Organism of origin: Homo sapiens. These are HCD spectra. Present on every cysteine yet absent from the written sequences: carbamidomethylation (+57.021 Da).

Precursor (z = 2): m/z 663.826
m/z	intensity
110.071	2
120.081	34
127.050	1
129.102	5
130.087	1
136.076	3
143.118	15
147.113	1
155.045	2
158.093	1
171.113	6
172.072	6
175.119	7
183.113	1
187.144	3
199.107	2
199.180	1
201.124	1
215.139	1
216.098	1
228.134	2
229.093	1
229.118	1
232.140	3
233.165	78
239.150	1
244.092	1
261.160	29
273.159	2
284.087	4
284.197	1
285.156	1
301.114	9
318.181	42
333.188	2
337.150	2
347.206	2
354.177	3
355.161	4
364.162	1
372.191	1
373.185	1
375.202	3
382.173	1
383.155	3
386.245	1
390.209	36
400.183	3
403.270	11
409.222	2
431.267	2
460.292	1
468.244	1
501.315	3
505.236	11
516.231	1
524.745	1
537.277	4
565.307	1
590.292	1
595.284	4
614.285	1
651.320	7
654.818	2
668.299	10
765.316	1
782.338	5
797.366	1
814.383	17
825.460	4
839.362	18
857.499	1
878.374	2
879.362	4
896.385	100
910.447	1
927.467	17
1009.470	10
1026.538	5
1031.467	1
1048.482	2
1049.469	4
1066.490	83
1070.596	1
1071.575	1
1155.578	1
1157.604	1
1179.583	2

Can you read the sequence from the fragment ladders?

Charge 2+ and m/z 663.826 put the neutral mass of the precursor at 1325.637 Da.

y ladder from the C-terminus, baseline water + proton = 19.018:
y1 175.119: +156.101 = R
y2 232.140: +57.021 = G
y3 333.188: +101.048 = T
y4 390.209: +57.021 = G
y5 505.236: +115.027 = D
y6 668.299: +163.063 = Y
y7 782.338: +114.039 = N
y8 839.362: +57.024 = G
y9 896.385: +57.023 = G
y10 1009.470: +113.085 = L/I
y11 1066.490: +57.020 = G
y12 1179.583: +113.093 = L/I
Gap between the last y ion and the whole peptide (MH+): 147.06 = F

For the b series, read from the N-terminus and start from a proton (1.007):
b2 261.160: +260.153 = a gap that could be F + L/I
b3 318.181: +57.021 = G
b4 431.267: +113.086 = L/I

Answer: the peptide is FIGIGGNYDGTGR, with calculated mass 1325.636 Da. Caveat: nothing in these steps tells L from I.

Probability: 99%
Assignments:
* 175.119 = y1
* 232.140 = y2
* 333.188 = y3
* 390.209 = y4
* 505.236 = y5
* 668.299 = y6
* 782.338 = y7
* 839.362 = y8
* 896.385 = y9
* 1009.470 = y10
* 1066.490 = y11
* 1179.583 = y12
* 590.292 = y12(2+)
* 261.160 = b2
* 318.181 = b3
* 431.267 = b4
* 158.093 = y1-NH3
* 373.185 = y4-NH3
* 765.316 = y7-NH3
* 878.374 = y9-H2O
* 879.362 = y9-NH3
* 1048.482 = y11-H2O
* 1049.469 = y11-NH3
* 524.745 = y11-H2O(2+)
* 233.165 = a2
* 403.270 = a4
* 654.818 = parent-H2O(2+)
* 143.118 = internal IG-CO
* 171.113 = internal IG
* 172.072 = internal GN
* 216.098 = internal GTG
* 228.134 = internal GIG
* 229.093 = internal GGN
* 284.197 = internal IGI
* 285.156 = internal GIGG
* 120.081 = Imm-F
* 136.076 = Imm-Y